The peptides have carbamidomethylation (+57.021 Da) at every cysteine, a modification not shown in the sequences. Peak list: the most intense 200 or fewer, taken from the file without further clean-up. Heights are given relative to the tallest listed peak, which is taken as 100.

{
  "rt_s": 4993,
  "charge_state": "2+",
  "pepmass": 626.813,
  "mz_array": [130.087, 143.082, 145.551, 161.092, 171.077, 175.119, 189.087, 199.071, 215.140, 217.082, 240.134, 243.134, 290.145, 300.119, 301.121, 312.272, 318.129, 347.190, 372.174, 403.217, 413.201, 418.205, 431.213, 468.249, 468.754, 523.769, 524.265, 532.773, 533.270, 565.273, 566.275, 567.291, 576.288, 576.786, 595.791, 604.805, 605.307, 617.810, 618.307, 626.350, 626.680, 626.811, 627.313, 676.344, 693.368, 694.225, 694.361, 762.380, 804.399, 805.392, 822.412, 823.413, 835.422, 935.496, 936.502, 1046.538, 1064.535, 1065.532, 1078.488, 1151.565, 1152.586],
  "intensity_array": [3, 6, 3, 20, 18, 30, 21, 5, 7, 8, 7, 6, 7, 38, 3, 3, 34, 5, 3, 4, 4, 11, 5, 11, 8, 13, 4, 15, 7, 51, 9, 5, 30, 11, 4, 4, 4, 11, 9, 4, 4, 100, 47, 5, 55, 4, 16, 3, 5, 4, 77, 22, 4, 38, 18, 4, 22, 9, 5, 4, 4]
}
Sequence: TSEIEKM[+15.9949]TAAR (0.75)
Neutral mass: 1251.611 Da
Identified fragments: int AA = 143.082 | a(2) = 161.092 | b(2)-H2O = 171.077 | y(1) = 175.119 | b(2) = 189.087 | int SE-H2O = 199.071 | int EI-CO = 215.140 | int SE = 217.082 | int EI = 243.134 | b(3)-H2O = 300.119 | b(3)-H2O isotope = 301.121 | b(3) = 318.129 | y(6)^2+ = 347.190 | int EIE = 372.174 | a(4) = 403.217 | b(4)-H2O = 413.201 | b(4) = 431.213 | y(8)^2+ = 468.249 | y(8)^2+ isotope = 468.754 | y(9)-H2O^2+ = 523.769 | y(9)^2+ = 532.773 | y(9)^2+ isotope = 533.270 | y(5) = 565.273 | y(5) isotope = 566.275 | y(10)-H2O^2+ = 567.291 | y(10)^2+ = 576.288 | y(10)^2+ isotope = 576.786 | prec-H2O^2+ = 617.810 | prec-H2O^2+ isotope = 618.307 | prec^2+ = 626.811 | prec^2+ isotope = 627.313 | y(6)-NH3 = 676.344 | y(6) = 693.368 | y(7)-H2O = 804.399 | y(7)-NH3 = 805.392 | y(7) = 822.412 | y(7) isotope = 823.413 | y(8) = 935.496 | y(8) isotope = 936.502 | y(9)-H2O = 1046.538 | y(9) = 1064.535 | y(9) isotope = 1065.532 | b(10) = 1078.488 | y(10) = 1151.565

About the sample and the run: The sample comes from Homo sapiens. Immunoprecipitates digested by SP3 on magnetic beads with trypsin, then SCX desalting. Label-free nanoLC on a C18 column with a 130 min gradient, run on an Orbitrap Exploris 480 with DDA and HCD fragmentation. The proteins were cleaved with trypsin. Acquisition: HCD on Orbitrap Exploris 480.